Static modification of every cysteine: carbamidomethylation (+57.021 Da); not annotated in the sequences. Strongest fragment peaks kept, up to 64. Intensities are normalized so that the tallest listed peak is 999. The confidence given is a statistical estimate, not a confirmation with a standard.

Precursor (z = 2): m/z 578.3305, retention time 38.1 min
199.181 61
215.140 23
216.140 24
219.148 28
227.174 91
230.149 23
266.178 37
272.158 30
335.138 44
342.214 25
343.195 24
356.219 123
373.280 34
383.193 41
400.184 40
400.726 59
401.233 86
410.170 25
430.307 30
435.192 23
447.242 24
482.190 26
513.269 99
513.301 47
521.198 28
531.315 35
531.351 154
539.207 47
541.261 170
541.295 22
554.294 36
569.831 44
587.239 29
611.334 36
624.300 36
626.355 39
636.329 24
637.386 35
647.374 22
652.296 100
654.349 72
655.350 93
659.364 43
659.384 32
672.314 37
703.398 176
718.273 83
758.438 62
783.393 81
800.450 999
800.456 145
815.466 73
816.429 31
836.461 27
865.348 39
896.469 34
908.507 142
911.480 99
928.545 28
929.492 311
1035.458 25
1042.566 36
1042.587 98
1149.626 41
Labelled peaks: 199.181 [a2]; 227.174 [b2]; 266.178 [y5²⁺]; 272.158 [int(TGL)]; 343.195 [y7-H2O²⁺]; 356.219 [b3]; 373.280 [y3]; 400.726 [y8²⁺]; 430.307 [y4]; 531.351 [y5]; 541.261 [int(PGDTGL)]; 569.831 [parent-NH3²⁺]; 703.398 [y7]; 783.393 [b8]; 800.450 [y8]; 896.469 [b9]; 911.480 [y9-H2O]; 929.492 [y9]; 1042.587 [y10]
Match: ILEPGDTGLIK
Certainty: 90%
Elemental formula: C52H90N12O17
Theoretical neutral mass: 1154.6547 Da
Precursor error: -7.1 ppm
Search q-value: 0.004
Protein match: DNA-directed RNA polymerase subunit beta' (rpoC, Q9AAU1)
Cleavage: one end was not made by the enzyme

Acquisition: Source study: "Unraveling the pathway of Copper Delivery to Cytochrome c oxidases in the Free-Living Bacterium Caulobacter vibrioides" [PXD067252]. Origin (species): Caulobacter vibrioides NA1000. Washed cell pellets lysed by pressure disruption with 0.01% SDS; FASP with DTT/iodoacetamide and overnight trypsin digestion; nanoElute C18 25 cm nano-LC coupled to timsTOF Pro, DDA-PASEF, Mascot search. Experimental condition: strain: NA1000; material: whole cells. Digest: trypsin. Tandem mass spectra were obtained on timsTOF Pro.